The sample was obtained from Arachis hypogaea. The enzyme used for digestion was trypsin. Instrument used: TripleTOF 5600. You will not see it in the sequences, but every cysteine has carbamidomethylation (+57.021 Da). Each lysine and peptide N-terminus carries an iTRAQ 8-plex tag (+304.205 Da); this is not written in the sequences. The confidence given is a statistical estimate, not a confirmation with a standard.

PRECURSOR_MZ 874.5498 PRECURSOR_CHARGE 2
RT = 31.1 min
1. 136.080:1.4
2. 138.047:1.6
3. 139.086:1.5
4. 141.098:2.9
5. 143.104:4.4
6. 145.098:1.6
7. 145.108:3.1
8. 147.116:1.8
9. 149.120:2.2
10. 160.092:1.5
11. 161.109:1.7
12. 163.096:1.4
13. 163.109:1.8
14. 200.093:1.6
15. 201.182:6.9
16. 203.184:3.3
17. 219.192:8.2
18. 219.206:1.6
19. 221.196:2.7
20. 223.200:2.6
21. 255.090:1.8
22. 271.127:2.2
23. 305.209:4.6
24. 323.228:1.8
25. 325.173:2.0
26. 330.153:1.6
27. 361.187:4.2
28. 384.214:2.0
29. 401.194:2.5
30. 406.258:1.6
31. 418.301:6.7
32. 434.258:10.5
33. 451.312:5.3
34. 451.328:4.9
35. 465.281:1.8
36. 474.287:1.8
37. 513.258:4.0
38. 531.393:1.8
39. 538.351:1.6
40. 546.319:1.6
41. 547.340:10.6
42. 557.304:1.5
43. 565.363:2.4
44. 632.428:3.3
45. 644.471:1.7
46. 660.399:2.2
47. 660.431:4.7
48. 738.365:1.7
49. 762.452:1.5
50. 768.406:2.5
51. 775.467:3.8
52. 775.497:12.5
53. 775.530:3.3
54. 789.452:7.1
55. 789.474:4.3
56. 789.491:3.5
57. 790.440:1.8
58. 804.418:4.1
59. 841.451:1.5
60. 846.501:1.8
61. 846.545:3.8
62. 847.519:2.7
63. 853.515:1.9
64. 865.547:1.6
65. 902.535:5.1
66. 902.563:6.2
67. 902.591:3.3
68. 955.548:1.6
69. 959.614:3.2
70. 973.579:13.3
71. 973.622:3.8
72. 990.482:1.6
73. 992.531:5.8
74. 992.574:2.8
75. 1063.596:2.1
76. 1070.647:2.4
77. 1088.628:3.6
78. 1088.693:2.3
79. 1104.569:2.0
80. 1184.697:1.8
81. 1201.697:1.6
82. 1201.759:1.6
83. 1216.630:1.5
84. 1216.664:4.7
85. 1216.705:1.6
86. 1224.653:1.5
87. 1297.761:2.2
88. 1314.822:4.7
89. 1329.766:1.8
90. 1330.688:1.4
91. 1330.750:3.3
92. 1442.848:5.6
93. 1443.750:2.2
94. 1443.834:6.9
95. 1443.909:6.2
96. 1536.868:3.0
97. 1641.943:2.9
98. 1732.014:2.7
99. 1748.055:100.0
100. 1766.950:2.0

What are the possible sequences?
#1 ELLELAPINK (99%)

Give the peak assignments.
406.258 → a1
434.258 → b1
451.312 → y1
547.340 → b2
565.363 → y2
632.428 → a3
660.431 → b3
775.497 → y4
789.474 → b4
846.545 → y5
865.547 → precursor-H2O++
902.563 → b5
959.614 → y6
973.579 → b6
1070.647 → b7
1184.697 → y8-NH3
1201.759 → y8
1297.761 → b9
1314.822 → y9

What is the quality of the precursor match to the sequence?
m/z (calc) = 874.5425; error = +8.3 ppm.

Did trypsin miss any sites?
Count: 0.

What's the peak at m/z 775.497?
At m/z 775.497: y4, corresponding to the last 4 residues (PINK), charge 1+.

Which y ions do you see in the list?
y1, y2, y4, y5, y6, y8 and y9.